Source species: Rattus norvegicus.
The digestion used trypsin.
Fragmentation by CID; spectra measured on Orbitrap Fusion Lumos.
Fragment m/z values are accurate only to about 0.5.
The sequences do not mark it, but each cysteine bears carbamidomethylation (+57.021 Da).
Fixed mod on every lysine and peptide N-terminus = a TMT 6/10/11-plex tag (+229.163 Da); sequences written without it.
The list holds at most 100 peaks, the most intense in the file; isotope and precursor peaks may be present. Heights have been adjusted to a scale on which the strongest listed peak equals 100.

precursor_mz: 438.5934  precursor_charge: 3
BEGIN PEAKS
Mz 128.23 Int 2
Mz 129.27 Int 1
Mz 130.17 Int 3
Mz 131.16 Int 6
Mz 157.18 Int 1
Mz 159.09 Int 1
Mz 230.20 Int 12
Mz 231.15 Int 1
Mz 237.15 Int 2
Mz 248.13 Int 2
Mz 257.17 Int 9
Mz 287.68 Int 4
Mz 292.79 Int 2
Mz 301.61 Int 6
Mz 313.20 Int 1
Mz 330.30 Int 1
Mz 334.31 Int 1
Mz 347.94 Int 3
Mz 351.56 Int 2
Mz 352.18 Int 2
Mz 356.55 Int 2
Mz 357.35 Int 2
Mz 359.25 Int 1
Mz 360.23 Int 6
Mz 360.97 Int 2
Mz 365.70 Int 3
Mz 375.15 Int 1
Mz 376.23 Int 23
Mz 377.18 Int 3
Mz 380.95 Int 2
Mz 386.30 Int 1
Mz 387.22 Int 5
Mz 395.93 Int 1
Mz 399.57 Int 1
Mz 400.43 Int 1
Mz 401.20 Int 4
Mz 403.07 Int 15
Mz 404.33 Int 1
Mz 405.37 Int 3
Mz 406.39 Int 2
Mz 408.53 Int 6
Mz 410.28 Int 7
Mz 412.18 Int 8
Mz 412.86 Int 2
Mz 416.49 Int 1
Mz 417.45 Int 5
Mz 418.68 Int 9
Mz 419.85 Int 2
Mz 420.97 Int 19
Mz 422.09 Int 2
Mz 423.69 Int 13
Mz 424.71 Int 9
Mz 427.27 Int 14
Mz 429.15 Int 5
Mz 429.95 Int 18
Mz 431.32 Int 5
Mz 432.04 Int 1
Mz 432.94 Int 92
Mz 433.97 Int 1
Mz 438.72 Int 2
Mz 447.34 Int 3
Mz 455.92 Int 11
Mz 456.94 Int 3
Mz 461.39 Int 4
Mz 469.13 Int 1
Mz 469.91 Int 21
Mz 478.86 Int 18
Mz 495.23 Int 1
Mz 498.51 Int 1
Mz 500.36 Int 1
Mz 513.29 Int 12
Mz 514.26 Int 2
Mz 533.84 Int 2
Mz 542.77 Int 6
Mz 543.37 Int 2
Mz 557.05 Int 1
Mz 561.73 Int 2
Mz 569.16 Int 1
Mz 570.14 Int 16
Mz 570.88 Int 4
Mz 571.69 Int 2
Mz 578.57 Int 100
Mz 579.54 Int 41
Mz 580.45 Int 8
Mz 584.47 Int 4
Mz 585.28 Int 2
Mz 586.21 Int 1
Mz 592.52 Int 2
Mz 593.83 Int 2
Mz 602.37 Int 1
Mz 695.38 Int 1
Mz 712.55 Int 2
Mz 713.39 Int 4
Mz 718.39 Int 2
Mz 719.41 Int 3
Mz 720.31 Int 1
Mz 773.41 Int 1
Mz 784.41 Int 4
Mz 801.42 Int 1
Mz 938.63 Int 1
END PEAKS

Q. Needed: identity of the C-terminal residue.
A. Lysine (K).

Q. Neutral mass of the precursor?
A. Result 1312.758 Da; calc: (m/z − 1.00728) × 3.

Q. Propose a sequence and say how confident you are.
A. SREQAHK
Probability: 0.95
Competing matches: none found

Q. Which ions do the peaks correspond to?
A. 257.17 is y2++; 365.70 is b4++; 376.23 is y1+; 377.18 is y1+ 13C; 401.20 is b5++; 412.18 is y5-H2O++; 432.94 is prec-H2O+++; 469.91 is b6++; 513.29 is y2+; 514.26 is y2+ 13C; 712.55 is y4+

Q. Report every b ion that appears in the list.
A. b4, b5 and b6.